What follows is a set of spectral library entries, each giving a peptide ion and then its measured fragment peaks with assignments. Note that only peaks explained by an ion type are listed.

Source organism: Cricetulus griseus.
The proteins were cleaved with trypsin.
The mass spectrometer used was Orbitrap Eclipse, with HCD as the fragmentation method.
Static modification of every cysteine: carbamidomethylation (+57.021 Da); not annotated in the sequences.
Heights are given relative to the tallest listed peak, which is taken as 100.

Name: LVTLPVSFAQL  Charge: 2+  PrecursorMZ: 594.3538
185.164 ... 100 a2
213.159 ... 68 b2
296.196 ... 62 b3-H2O
314.208 ... 58 b3
761.417 ... 47 y7
243.132 ... 46 y2-NH3
242.149 ... 42 y2-H2O
132.101 ... 39 y1
200.102 ... 36 internal-AQ
502.262 ... 33 internal-PVSFA
630.325 ... 31 internal-PVSFAQ
409.281 ... 30 b4-H2O
197.128 ... 30 internal-PV
692.435 ... 28 b7-H2O
260.159 ... 25 y2
284.161 ... 21 internal-PVS
235.107 ... 20 internal-SF
169.133 ... 20 internal-PV-CO
266.150 ... 17 internal-PVS-H2O
744.397 ... 15 y7-NH3
314.169 ... 15 y3-NH3
431.228 ... 15 internal-PVSF
839.504 ... 14 b8-H2O
187.144 ... 14 internal-TL-CO
434.205 ... 13 internal-SFAQ
427.292 ... 12 b4
710.444 ... 11 b7
207.114 ... 11 internal-SF-CO
306.144 ... 10 internal-SFA
331.195 ... 10 y3
743.404 ... 9 y7-H2O
201.124 ... 8 internal-VT
219.112 ... 8 internal-FA
215.138 ... 8 internal-TL
411.256 ... 7 internal-VTLP
310.211 ... 7 internal-LPV
347.172 ... 7 internal-FAQ
910.544 ... 6 b9-H2O
565.297 ... 6 y5
605.401 ... 6 b6-H2O
Certainty: 99%

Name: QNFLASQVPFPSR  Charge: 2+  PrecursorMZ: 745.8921
603.324 ... 100 y5
988.517 ... 83 y9
917.485 ... 72 y8
736.880 ... 63 parent-H2O^2
1248.665 ... 39 y11
243.108 ... 35 b2
373.149 ... 31 b3-NH3
1101.601 ... 31 y10
390.175 ... 28 b3
702.392 ... 26 y6
830.454 ... 24 y7
175.119 ... 22 y1
359.203 ... 22 y3
198.087 ... 17 internal-SQ-H2O
486.237 ... 17 b4-NH3
225.099 ... 15 b2-H2O
226.082 ... 15 b2-NH3
216.099 ... 12 internal-SQ
557.271 ... 9 b5-NH3
871.437 ... 8 b8-NH3
1084.582 ... 7 y10-NH3
1362.701 ... 7 y12
Certainty: 99%